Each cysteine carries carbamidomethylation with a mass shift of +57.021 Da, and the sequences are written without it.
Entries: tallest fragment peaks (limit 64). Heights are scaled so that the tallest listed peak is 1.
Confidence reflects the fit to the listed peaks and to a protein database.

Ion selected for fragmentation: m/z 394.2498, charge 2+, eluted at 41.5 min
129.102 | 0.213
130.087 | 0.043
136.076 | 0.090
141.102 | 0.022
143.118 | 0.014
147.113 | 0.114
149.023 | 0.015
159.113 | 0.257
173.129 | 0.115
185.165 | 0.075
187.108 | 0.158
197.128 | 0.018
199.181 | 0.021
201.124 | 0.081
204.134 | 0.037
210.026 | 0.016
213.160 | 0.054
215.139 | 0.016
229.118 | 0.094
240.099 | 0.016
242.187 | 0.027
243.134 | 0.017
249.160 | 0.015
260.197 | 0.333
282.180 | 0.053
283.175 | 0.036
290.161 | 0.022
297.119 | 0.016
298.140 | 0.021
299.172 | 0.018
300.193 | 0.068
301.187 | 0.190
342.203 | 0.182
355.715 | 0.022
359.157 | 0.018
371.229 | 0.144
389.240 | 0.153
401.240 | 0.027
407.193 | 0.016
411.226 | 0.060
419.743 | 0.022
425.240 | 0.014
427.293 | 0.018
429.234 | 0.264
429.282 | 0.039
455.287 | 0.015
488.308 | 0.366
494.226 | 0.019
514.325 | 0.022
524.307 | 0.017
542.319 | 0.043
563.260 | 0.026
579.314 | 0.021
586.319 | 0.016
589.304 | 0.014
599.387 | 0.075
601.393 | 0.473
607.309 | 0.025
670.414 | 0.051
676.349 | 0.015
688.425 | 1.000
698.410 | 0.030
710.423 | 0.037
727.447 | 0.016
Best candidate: VSIVEIK
Est. probability: 99%
Modified residues: none
Theoretical neutral mass: 786.4851 Da
Share of listed intensity explained: 79%
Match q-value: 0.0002
Species: Dehalococcoides mccartyi
Neutral mass: 786.485 Da
Residues whose order the peaks leave open: none
Assignments: y1 (147.113) | y2 (260.197) | y3 (389.240) | y4 (488.308) | y5 (601.393) | y6 (688.425) | b2 (187.108) | b3 (300.193) | y1-H2O (129.102) | y1-NH3 (130.087) | y2-H2O (242.187) | y3-H2O (371.229) | y6-H2O (670.414) | b3-H2O (282.180) | a2 (159.113) | internal SI-CO (173.129) | internal IV-CO (185.165) | internal SI (201.124) | internal IV (213.160) | internal EI-CO (215.139) | internal VE (229.118) | internal EI (243.134) | internal IVE (342.203) | internal SIVE (429.234) | internal IVEI (455.287)

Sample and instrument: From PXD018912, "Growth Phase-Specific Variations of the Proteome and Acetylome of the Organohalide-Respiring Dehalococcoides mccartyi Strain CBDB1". The sample was obtained from Dehalococcoides mccartyi CBDB1. The proteins had been digested by trypsin.